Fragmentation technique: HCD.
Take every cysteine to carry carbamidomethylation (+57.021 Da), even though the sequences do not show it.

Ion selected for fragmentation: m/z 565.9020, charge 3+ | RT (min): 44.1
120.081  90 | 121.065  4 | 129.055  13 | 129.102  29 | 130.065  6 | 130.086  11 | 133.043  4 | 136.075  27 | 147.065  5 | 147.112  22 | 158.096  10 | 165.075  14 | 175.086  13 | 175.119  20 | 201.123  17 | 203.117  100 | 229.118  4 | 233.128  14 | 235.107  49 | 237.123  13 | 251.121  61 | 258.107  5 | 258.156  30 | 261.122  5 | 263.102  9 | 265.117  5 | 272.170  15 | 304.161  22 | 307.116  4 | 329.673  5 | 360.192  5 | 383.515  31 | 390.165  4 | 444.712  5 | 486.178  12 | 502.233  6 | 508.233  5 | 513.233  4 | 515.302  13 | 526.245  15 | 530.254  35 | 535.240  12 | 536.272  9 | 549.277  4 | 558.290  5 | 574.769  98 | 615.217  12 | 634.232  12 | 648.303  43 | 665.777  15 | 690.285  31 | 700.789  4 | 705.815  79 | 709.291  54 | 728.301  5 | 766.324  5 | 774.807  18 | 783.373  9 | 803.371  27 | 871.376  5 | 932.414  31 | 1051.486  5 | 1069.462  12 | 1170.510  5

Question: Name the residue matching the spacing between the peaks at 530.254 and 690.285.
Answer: The gap amounts to 160.031; the matching residue is cysteine (C) with carbamidomethylation at residue mass 160.031.

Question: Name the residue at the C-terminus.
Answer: It is arginine (R).

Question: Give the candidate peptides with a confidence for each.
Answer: FMSCTHELCPEER [secure]

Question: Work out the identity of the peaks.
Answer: 120.081 imm F, 133.043 imm C(cam), 175.119 y1, 251.121 a2, 304.161 y2, 486.178 internal SCTH, 513.233 y4-NH3, 530.254 y4, 535.240 y8 2+, 665.777 y10 2+, 690.285 y5, 700.789 y11-NH3 2+, 709.291 y11 2+, 774.807 y12 2+, 803.371 y6, 932.414 y7, 1069.462 y8, 1170.510 y9